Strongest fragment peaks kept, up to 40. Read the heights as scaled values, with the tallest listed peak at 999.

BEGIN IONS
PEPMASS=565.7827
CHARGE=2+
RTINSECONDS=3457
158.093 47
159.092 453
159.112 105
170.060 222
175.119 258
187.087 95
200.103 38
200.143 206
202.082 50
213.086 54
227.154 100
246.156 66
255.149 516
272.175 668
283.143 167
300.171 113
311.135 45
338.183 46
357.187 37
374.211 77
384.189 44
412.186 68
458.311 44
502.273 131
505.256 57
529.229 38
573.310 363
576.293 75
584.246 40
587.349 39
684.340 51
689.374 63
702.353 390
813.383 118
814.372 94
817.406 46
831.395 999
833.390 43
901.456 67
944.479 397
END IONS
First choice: WLEEAQQAR (confident)
PTMs: none
Formula: C49H75N15O16
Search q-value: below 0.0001
Protein's organism: Ruegeria pomeroyi
Measured neutral mass: 1129.551 Da
Order taken from the database: none
Annotation: 175.12 is y1; 246.16 is y2; 374.21 is y3; 502.27 is y4; 573.31 is y5; 702.35 is y6; 831.40 is y7; 944.48 is y8; 300.17 is b2; 158.09 is y1-NH3; 357.19 is y3-NH3; 684.34 is y6-H2O; 813.38 is y7-H2O; 814.37 is y7-NH3; 272.18 is a2; 200.10 is int(AQ); 159.09 is W immonium
Another precursor seems to contribute: NDPDLAAGMAR, 2+, precursor 565.77. Ions: 505.26 is y5; 576.29 is y6; 689.37 is y7; 901.46 is y9

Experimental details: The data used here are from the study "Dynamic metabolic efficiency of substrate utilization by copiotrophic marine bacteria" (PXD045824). Species listed for the study: Alteromonas macleodii and Ruegeria pomeroyi DSS-3. Recorded for this sample: strain: DSS-3; material: cells; medium: acetate. Proteins were proteolysed with trypsin. Instrument: Orbitrap Fusion.